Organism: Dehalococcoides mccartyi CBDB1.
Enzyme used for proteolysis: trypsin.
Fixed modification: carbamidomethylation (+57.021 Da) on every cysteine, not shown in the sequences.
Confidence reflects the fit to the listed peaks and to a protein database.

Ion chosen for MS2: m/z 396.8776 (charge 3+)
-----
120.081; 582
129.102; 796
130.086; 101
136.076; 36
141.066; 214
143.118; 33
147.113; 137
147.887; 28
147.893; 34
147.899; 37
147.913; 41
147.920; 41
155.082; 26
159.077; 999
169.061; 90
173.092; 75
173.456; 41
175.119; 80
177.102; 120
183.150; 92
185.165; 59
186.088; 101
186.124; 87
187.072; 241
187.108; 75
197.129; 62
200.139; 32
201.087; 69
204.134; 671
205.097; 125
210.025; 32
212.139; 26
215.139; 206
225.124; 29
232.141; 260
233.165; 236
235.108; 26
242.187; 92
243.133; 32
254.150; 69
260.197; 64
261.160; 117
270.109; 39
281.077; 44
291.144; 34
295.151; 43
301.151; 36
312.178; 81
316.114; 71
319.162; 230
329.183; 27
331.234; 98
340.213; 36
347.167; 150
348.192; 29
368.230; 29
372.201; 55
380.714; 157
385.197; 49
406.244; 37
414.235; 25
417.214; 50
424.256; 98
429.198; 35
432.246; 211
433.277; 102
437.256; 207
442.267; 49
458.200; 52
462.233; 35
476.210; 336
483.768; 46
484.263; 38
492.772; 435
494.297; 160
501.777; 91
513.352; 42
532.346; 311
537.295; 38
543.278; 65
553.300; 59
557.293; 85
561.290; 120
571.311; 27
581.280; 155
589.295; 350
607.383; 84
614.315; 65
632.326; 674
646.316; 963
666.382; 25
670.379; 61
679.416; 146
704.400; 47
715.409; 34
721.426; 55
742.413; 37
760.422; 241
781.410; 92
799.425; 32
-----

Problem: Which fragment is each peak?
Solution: 147.113 -> y1; 204.134 -> y2; 319.162 -> y3; 432.246 -> y4; 561.290 -> y5; 632.326 -> y6; 760.422 -> y7; 380.714 -> y7²⁺; 437.256 -> y8²⁺; 501.777 -> y9²⁺; 537.295 -> y10²⁺; 187.072 -> b2; 316.114 -> b3; 429.198 -> b4; 557.293 -> b5; 129.102 -> y1-H2O; 130.086 -> y1-NH3; 186.124 -> y2-H2O; 187.108 -> y2-NH3; 301.151 -> y3-H2O; 414.235 -> y4-H2O; 543.278 -> y5-H2O; 614.315 -> y6-H2O; 742.413 -> y7-H2O; 372.201 -> y7-NH3²⁺; 492.772 -> y9-H2O²⁺; 169.061 -> b2-H2O; 159.077 -> a2; 329.183 -> KAE internal; 442.267 -> AELK internal

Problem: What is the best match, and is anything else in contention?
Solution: DAELKAELDGK, 90%
Another precursor seems to contribute: ANIYALK/2 at m/z 396.74, with 186.088 -> b2; 260.197 -> y2; 331.234 -> y3; 462.233 -> b4; 494.297 -> y4; 607.383 -> y5; 721.426 -> y6